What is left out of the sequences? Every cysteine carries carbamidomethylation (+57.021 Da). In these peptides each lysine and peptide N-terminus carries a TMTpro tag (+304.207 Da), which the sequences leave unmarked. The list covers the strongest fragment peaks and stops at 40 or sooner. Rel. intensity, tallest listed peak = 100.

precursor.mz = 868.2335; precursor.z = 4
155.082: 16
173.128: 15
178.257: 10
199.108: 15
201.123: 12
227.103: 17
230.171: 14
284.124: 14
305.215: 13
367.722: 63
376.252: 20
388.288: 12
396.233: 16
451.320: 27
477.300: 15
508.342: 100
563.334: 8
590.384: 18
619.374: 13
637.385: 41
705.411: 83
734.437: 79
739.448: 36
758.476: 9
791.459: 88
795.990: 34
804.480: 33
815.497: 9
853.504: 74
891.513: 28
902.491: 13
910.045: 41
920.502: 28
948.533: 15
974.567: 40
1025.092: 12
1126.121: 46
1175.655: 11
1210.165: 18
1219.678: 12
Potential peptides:
* ATIDVSGPKLDIETSDVSLEGPEGK	99%
Modifications: only the fixed ones; Elemental formula: C133[13C]21H256N30[15N]6O52; Calculated monoisotopic mass: 3468.9021 Da; Precursor mass error: +0.8 ppm; Intensity explained: 95%; Bond coverage: 21 of 24; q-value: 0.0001; Taxon: Mus musculus
Marked peaks:
ion	m/z
internal GP	155.08
internal SL-CO	173.13
internal PE-CO	199.11
internal SL	201.12
internal PE	227.10
internal EGP	284.12
tag ion	305.22
y4^2	367.72
b1	376.25
y5^2	396.23
y1	451.32
b2	477.30
y2	508.34
b3	590.38
y3-H2O	619.37
y3	637.39
b4	705.41
y4	734.44
b9^2	739.45
internal PKLD	758.48
y5	791.46
b10^2	795.99
b5	804.48
b11^2	853.50
b6	891.51
y6-H2O	902.49
b12^2	910.05
y6	920.50
b7	948.53
b13^2	974.57
b14^2	1025.09
b16^2	1126.12
b17^2	1175.66
b18-H2O^2	1210.17
y9	1219.68

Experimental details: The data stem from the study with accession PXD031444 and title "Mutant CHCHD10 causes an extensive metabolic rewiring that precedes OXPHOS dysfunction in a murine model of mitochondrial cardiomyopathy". Sample from Mus musculus. Recorded for this sample: material: heart. Protease for the digest: trypsin. Acquisition: HCD on Orbitrap Fusion Lumos.